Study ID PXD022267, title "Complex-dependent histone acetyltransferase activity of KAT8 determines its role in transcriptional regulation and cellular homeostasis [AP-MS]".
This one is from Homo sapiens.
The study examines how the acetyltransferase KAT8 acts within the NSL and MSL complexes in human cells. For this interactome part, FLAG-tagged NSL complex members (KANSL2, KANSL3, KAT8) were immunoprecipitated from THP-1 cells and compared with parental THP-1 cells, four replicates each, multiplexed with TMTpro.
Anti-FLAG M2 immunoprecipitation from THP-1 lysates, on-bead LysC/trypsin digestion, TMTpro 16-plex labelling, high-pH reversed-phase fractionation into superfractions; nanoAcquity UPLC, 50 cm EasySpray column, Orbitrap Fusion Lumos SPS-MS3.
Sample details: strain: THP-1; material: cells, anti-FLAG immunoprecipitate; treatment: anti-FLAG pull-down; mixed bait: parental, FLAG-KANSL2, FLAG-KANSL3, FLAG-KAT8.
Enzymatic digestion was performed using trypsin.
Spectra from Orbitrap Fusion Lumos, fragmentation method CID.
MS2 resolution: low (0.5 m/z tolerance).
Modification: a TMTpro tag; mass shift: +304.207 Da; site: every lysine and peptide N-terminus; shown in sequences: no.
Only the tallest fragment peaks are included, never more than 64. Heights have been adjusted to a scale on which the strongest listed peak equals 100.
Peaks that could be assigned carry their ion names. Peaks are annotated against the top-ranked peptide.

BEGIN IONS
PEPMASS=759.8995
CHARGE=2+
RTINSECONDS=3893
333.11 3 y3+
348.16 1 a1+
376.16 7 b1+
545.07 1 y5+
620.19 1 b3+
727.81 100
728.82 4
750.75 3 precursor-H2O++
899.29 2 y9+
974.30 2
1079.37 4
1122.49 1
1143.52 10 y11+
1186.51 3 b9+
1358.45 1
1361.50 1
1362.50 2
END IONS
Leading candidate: APM[Oxidation]PGSLPDSAR, 0.90
Modifications: oxidation on M3
Molecular formula: C58[13C]7H108N16[15N]2O21S
Mass error: +0.8 ppm
Explained intensity: 22%
Source protein: KAT8 regulatory NSL complex subunit 1 (KANSL1, Q7Z3B3)
Position in protein: 709-720
Protein's organism: Homo sapiens